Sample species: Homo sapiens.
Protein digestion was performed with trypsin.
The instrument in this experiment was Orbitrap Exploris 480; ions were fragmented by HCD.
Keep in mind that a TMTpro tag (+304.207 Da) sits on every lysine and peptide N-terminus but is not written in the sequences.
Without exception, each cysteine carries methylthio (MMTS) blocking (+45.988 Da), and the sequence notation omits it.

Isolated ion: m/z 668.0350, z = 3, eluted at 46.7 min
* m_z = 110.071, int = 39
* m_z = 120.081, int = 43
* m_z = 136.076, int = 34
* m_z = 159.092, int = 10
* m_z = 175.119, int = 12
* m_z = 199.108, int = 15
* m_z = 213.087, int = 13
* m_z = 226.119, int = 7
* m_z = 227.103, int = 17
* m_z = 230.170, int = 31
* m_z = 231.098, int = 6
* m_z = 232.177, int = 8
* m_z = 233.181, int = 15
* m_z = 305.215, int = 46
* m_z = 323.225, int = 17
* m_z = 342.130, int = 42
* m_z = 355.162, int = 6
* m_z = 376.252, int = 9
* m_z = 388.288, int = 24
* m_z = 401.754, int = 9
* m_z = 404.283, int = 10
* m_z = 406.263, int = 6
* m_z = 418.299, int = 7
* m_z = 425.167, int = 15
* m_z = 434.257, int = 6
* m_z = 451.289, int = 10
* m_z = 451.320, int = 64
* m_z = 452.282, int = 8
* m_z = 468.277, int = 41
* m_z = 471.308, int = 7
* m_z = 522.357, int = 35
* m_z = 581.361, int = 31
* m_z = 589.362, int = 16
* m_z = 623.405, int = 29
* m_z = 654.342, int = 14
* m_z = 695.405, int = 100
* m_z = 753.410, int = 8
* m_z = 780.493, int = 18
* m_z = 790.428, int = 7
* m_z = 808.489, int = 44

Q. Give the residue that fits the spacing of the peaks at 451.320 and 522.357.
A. Delta = 71.037; match: alanine (A) (residue mass 71.037).

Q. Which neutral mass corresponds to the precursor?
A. Multiplying (m/z − 1.00728) by 3 gives a neutral mass of 2001.083 Da.

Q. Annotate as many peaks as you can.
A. y1 451.320 | y2 522.357 | y3 623.405 | b1 468.277 | b2 581.361 | b3 695.405 | b4 808.489 | a4 780.493 | internal PE-CO 199.108 | internal TE-H2O 213.087 | internal PE 227.103 | internal TE 231.098 | internal PED 342.130 | immonium Y 136.076 | whole tag 305.215

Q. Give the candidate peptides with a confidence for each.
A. YINLPEDTETAK [almost certain, 99%]